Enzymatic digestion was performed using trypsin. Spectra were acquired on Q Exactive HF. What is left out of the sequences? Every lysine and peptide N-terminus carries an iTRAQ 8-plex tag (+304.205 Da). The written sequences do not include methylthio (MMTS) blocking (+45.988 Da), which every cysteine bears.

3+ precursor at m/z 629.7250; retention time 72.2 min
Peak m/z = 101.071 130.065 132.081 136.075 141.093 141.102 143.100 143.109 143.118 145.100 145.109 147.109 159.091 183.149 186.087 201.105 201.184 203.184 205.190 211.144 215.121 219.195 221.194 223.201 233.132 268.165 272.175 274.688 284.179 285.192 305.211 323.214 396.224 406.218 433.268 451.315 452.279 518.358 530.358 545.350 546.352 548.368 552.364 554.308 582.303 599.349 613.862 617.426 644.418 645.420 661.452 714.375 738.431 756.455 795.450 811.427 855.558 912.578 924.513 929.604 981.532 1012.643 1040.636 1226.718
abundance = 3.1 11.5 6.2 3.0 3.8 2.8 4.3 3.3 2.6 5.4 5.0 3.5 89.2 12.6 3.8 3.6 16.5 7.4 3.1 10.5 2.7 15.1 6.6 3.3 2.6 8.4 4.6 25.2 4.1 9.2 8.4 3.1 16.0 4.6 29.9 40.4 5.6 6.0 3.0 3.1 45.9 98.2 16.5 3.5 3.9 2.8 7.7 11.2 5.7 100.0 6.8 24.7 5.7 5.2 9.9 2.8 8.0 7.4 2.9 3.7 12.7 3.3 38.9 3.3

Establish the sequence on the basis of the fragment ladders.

Converting the precursor at m/z 629.7250 (3+) to neutral mass gives 1886.153 Da.

We read the y series from the C-terminus, starting from water plus a proton (19.018):
y1 451.315: +432.297 = K(+304.21)
y2 548.368: +97.053 = P
y3 661.452: +113.084 = L/I
End of the y ladder to MH+: 1225.71 = residues not identified by this step

From a start of one proton (1.007), the b ions read from the N-terminal end:
b1 433.268: +432.261 = Q with the terminal +304.21
b2 546.352: +113.084 = L/I
b3 645.420: +99.068 = V
b5 855.558: +210.138 = a mass that would fit L/I + P
b6 912.578: +57.020 = G
b7 1040.636: +128.058 = Q
b8 1226.718: +186.082 = W
Going from the last b ion to the whole peptide (MH+ minus water): 642.43 = residues not identified by this step

Putting the steps together: QLV[210.138 Da]GQWLPK. This is not a full sequence. Each L may be isoleucine.

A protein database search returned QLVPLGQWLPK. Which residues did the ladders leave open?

Gap 210.138 -> PL (210.137)
The peptide's calculated mass is 1886.160 Da.

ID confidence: 0.99
Fragment matches:
101.07 → imm. Q
159.09 → imm. W
183.15 → internal PL-CO
186.09 → internal GQ
211.14 → internal PL
268.17 → internal PLG
274.69 → y(2)++
305.21 → whole tag
396.22 → internal PLGQ
433.27 → b(1)
451.32 → y(1)
518.36 → a(2)
530.36 → y(2)-H2O
546.35 → b(2)
548.37 → y(2)
582.30 → internal PLGQW
617.43 → a(3)
645.42 → b(3)
661.45 → y(3)
855.56 → b(5)
912.58 → b(6)
1012.64 → a(7)
1040.64 → b(7)
1226.72 → b(8)
Another precursor seems to contribute: FFDPLGLGGETK/3 at m/z 630.36, with y(2) 552.36, b(2) 599.35, b(3) 714.38, y(4) 738.43, y(5) 795.45, b(4) 811.43, b(5) 924.51, b(6) 981.53